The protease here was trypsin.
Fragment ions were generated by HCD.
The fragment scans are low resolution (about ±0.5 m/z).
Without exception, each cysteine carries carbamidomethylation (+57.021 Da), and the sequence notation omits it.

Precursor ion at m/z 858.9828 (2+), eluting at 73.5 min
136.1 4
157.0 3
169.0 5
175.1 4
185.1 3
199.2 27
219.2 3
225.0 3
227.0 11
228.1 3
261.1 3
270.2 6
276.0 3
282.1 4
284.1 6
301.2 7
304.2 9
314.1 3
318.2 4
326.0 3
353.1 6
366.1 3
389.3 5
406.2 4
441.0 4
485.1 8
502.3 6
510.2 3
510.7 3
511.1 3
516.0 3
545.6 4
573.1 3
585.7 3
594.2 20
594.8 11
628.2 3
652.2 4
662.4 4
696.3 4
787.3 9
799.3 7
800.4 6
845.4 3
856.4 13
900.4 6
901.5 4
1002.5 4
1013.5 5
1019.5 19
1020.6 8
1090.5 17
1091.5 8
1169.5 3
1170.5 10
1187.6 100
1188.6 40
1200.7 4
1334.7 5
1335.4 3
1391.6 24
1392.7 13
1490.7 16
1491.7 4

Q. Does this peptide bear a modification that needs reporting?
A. No modification to report.

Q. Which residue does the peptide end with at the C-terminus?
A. Arginine, i.e. R.

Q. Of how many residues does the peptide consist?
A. 15 residues in total.

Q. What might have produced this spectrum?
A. LIVGFPAYGHNFILR [99%]

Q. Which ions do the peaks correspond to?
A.
  136.1 imm Y
  157.0 y1-18
  175.1 y1
  199.2 a2
  227.0 b2
  326.0 b3
  502.3 a5
  510.2 y8(2+)
  594.2 y10(2+)
  662.4 y5
  696.3 y12(2+)
  799.3 y6
  856.4 y7
  900.4 b9-18
  1002.5 y8-17
  1019.5 y8
  1020.6 y8 M+1
  1090.5 y9
  1091.5 y9 M+1
  1169.5 b11
  1170.5 y10-17
  1187.6 y10
  1188.6 y10 M+1
  1334.7 y11
  1391.6 y12
  1392.7 y12 M+1
  1490.7 y13
  1491.7 y13 M+1

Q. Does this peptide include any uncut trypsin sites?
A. None were missed.